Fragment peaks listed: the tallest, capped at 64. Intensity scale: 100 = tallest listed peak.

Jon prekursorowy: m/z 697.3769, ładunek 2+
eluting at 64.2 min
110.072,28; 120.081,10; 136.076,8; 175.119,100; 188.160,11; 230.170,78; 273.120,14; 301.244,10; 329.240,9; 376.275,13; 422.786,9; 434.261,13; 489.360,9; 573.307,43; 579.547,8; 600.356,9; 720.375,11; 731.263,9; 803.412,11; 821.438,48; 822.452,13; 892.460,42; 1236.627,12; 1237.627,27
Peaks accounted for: 120.081 is imm F, 175.119 is y1, 230.170 is tag ion, 273.120 is y2-NH3, 301.244 is a1, 329.240 is b1, 573.307 is b3, 720.375 is b4, 803.412 is b5-H2O, 892.460 is b6
What it could be: {"(tmt)-VEDFTALVDR": "99%"}
Elemental formula: C59[13C]4H101N14[15N]O20 | Explained intensity: 60% | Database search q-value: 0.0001 | From protein: Glycine dehydrogenase (Decarboxylating), mitochondrial isoform X1 (gldc, A0AC58JHF1) | Protein positions: 280-289 | Measured neutral mass: 1392.739 Da | Order not fixed by the main ion series: E2-D3, T5-A6, L7-D9

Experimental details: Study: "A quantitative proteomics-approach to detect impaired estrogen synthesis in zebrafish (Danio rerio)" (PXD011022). The sample was prepared from Danio rerio. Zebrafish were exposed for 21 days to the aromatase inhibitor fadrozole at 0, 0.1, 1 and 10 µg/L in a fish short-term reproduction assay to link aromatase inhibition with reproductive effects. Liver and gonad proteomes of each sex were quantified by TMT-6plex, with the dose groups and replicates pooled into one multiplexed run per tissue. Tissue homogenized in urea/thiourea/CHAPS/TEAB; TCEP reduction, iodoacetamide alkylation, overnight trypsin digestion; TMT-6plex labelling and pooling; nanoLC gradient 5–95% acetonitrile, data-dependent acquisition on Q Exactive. Sample conditions: material: liver; time: 21 days exposure. Proteolytic enzyme: trypsin. Acquisition instrument: Q Exactive.